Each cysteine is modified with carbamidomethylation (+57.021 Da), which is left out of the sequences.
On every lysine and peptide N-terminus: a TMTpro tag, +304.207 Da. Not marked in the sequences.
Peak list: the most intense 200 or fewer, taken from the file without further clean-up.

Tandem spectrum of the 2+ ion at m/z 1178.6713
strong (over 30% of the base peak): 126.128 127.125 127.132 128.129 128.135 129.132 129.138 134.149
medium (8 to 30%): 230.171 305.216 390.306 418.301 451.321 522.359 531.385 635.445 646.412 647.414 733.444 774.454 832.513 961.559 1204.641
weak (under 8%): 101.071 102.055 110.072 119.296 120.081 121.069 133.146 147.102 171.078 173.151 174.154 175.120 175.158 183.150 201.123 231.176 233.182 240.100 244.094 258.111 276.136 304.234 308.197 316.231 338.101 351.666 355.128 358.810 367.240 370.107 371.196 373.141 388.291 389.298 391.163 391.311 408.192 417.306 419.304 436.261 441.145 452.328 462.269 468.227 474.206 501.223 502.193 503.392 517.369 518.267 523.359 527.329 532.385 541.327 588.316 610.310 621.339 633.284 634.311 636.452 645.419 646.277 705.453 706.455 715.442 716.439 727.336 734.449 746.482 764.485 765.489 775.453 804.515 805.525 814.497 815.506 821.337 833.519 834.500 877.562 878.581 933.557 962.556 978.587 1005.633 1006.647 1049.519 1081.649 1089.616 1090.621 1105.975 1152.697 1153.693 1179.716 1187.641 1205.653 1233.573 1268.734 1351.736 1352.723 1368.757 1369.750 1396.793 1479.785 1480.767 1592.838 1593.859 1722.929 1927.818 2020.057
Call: LLDSVEQDFQLEIAK, 0.99
Modified residues: only the fixed ones; Molecular formula: C94[13C]14H176N20[15N]4O33; Cleavages seen: 13 of 14; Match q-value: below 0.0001; Taxon: Mus musculus; Measured neutral mass: 2355.328 Da
Peak identities:
101.071,imm Q
102.055,imm E
120.081,imm F
126.128,reporter ion
127.125,reporter ion
127.132,reporter ion
128.129,reporter ion
128.135,reporter ion
129.132,reporter ion
129.138,reporter ion
133.146,reporter ion
134.149,reporter ion
240.100,internal EQ-H2O
244.094,internal QD
258.111,internal EQ
276.136,internal FQ
305.216,intact tag
371.196,internal QLE
390.306,a1
391.163,internal QDF
391.311,a1 isotope
418.301,b1
419.304,b1 isotope
451.321,y1
452.328,y1 isotope
503.392,a2
522.359,y2
523.359,y2 isotope
531.385,b2
532.385,b2 isotope
635.445,y3
636.452,y3 isotope
646.412,b3
647.414,b3 isotope
705.453,a4
706.455,a4 isotope
733.444,b4
734.449,b4 isotope
746.482,y4-H2O
764.485,y4
765.489,y4 isotope
804.515,a5
805.525,a5 isotope
814.497,b5-H2O
815.506,b5-H2O isotope
832.513,b5
833.519,b5 isotope
933.557,a6
961.559,b6
962.556,b6 isotope
1005.633,y6
1089.616,b7
1090.621,b7 isotope
1152.697,y7
1204.641,b8
1205.653,b8 isotope

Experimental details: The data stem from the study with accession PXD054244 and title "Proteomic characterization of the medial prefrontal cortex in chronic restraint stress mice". Taxonomy: Mus musculus. The sample: material: medial prefrontal cortex. The sample was digested using trypsin. Note that the instrument was Orbitrap Fusion Lumos.